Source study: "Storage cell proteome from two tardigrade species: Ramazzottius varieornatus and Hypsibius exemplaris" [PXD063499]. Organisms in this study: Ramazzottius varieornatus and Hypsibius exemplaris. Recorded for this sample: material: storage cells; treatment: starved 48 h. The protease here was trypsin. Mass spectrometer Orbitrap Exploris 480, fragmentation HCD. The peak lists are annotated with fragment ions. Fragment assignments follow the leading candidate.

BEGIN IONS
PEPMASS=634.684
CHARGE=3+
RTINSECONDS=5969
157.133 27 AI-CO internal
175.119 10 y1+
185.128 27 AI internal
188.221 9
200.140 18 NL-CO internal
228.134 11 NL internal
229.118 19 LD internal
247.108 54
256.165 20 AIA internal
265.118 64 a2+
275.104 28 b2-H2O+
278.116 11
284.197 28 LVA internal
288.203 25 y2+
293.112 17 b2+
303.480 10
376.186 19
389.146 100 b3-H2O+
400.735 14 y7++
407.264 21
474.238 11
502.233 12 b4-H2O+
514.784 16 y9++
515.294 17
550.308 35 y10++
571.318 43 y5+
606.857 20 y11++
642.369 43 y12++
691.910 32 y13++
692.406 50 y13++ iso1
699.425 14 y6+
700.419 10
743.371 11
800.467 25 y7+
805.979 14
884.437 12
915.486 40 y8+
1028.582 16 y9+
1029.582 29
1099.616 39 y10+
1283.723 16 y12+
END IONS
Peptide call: EYNLVAIALDTKGPEIR 0.99
PTMs: none
Elemental formula: C85H140N22O27
Calculated mass: 1901.0258 Da
Backbone bonds with an ion: 12 of 16
Protein: Pyruvate kinase (RvY_03701-1, A0A1D1UUN2)
Location: 130-146
Protein's organism: Ramazzottius varieornatus
Neutral mass: 1901.030 Da